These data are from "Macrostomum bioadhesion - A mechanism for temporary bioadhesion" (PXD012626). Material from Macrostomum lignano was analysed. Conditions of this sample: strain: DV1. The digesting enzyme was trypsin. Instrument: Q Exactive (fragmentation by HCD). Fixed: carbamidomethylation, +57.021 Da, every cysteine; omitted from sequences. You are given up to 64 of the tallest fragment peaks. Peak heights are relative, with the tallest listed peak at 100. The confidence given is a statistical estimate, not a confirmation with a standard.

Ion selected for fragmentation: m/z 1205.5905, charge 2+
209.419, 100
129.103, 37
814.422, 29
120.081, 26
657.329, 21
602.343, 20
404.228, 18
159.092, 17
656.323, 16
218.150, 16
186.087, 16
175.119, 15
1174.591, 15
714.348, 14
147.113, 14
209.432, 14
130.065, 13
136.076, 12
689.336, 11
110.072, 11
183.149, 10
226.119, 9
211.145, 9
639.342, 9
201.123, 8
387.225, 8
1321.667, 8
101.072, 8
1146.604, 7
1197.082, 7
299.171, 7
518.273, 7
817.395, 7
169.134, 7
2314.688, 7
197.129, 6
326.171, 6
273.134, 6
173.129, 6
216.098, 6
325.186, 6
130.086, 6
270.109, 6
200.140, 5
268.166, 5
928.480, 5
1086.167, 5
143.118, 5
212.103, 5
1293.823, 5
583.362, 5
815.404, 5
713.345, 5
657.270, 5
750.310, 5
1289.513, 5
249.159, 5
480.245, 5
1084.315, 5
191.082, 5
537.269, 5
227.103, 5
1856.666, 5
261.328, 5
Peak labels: y1-H2O 129.103, b7 814.422, Imm-F 120.081, b5 602.343, y3 404.228, Imm-W 159.092, y2 218.150, b2 186.087, b10 1174.591, y1 147.113, y6 689.336, y2-NH3 201.123, b11 1321.667, Imm-Q 101.072, a10 1146.604, prec-NH3 2+ 1197.082, b3 299.171, y4 518.273, y8 817.395, internal SGA 216.098, y1-NH3 130.086, y2-H2O 200.140
Match: GQLFRPDNFVFGQSGAGNNWAK
How sure: toss-up, 50%
Next best: GQIFRPDNFVFGQSGAGNNWAK (toss-up, 50%)
Precursor neutral mass: 2409.166 Da